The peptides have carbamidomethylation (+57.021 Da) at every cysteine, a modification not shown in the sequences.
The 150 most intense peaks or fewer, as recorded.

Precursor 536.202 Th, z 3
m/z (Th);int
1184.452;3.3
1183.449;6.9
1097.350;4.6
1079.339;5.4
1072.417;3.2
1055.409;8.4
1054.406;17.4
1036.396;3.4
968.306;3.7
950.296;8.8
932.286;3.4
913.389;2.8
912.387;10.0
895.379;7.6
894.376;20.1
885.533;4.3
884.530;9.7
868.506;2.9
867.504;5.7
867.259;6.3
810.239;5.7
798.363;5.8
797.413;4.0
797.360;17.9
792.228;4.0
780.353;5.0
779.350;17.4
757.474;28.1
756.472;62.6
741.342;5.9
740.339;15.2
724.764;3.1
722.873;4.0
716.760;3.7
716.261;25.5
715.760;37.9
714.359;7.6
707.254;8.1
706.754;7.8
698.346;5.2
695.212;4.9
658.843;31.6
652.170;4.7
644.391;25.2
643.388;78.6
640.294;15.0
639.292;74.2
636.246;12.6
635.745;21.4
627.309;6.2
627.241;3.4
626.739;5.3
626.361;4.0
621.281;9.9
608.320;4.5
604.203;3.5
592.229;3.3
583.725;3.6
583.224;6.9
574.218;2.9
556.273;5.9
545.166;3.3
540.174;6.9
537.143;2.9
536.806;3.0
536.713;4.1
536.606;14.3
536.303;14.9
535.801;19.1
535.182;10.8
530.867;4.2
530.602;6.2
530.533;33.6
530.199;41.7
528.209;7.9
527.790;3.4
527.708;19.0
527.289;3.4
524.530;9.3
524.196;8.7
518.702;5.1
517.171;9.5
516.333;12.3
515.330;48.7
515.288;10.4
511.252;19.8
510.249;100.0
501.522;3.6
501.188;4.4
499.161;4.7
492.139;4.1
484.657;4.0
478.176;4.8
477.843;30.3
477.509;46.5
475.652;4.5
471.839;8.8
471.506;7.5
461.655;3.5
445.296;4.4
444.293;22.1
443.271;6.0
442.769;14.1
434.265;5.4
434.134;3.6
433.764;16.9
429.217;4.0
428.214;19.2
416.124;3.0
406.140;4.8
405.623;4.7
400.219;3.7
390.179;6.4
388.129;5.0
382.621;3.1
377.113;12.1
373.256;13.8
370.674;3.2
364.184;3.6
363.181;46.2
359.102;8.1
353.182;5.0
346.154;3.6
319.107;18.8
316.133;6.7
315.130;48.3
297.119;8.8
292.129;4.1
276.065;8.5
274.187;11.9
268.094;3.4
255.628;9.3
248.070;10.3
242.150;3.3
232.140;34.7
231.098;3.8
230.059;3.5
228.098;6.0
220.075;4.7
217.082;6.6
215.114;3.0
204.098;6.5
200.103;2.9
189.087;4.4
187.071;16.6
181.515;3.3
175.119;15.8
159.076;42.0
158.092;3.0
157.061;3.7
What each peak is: 158.092: y1-17, 159.076: b2, 175.119: y1, 189.087: int(SE-28), 215.114: y2-17, 217.082: int(SE), 220.075: int(CS-28), 230.059: int(CS-18), 231.098: int(TE), 232.140: y2, 248.070: int(CS), 255.628: y4(2+), 276.065: int(CD), 319.107: b3, 346.154: y3-17, 359.102: int(CSE-18), 363.181: y3, 364.184: y3 isotope, 370.674: y6(2+), 377.113: int(CSE), 388.129: b4-18, 390.179: y7-18(2+), 406.140: b4, 434.134: int(CDGT), 492.139: int(SECD), 510.249: y4, 511.252: y4 isotope, 517.171: b5-18, 527.708: y9-18(2+), 528.209: y9-18(2+) isotope, 530.199: p-18(3+), 530.533: p-18(3+) isotope, 530.867: p-18(3+) 2nd isotope, 537.143: int(CSEC), 592.229: y10-18(2+), 621.281: y5-18, 635.745: y11-18(2+), 636.246: y11-18(2+) isotope, 639.292: y5, 640.294: y5 isotope, 695.212: b6, 715.760: y12-18(2+), 716.261: y12-18(2+) isotope, 716.760: y12-18(2+) 2nd isotope, 724.764: y12(2+), 740.339: y6, 741.342: y6 isotope, 779.350: y7-18, 780.353: y7-18 isotope, 792.228: b7-18, 797.360: y7, 798.363: y7 isotope, 810.239: b7, 867.259: b8, 894.376: y8-18, 895.379: y8-18 isotope, 912.387: y8, 913.389: y8 isotope, 950.296: b9-18, 968.306: b9, 1054.406: y9-18, 1055.409: y9-18 isotope, 1072.417: y9, 1079.339: b10-18, 1097.350: b10, 1183.449: y10-18, 1184.452: y10-18 isotope
Potential peptides:
1. SACSECDGTEFMGR, 99%
PTMs: only the fixed ones
Chemical formula: C61H95N19O26S3
Intensity explained: 50%
Backbone bonds with an ion: 12 of 13
Protein: RRM domain-containing protein (CHLRE_09g392350v5, A0A2K3DDE6)
Protein's organism: Chlamydomonas reinhardtii

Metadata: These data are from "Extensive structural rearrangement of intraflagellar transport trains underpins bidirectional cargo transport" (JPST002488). Organism(s): Chlamydomonas reinhardtii. Conditions of this sample: strain: CC-4422 (dhc1b-3, mt+); genotype: dhc1b-3 temperature-sensitive dynein-2 heavy chain mutant; material: cilia; treatment: 34 °C for 10 hours, in situ DSSO cross-linking; medium: Tris-acetate-phosphate (TAP); extract: DSSO cross-linked peptides, size exclusion chromatography fraction; fraction: SEC B12. Digest: trypsin. Acquired on Orbitrap Eclipse.